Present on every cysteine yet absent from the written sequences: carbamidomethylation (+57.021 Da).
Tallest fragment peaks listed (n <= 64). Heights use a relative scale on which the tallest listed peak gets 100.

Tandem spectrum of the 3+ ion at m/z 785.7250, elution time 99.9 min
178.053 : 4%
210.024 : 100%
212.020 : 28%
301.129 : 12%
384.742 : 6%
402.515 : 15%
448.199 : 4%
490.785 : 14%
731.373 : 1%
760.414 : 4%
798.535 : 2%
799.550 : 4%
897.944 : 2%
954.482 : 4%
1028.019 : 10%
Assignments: b2 at 301.129, y7^2 at 384.742, b3 at 448.199, y9^2 at 490.785, y14^2 at 760.414, y16^2 at 897.944, y17^2 at 954.482, y18^2 at 1028.019
Sequence: YHFLCDAPQKDPDGRPAVIR
Reliability: 90%
Molecular formula: C104H159N31O30S | Calculated mass: 2354.1590 Da | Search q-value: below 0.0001 | From protein: DNA topoisomerase 1 (topA, Q88KZ9) | Protein positions: 814-833 | Order not fixed by the main ion series: Y1-H2, C5-D6, A7-D11, P12-D13, G14-R20

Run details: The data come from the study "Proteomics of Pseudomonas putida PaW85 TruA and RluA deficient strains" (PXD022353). This one is from Pseudomonas putida KT2440. Recorded for this sample: strain: PaW85 (KT2440 isogenic); material: whole cells; genotype: rluA deletion; medium: M9 glucose + casamino acids; time: mid-log phase. Proteolysis was carried out with trypsin. Tandem mass spectra were obtained on LTQ Orbitrap XL.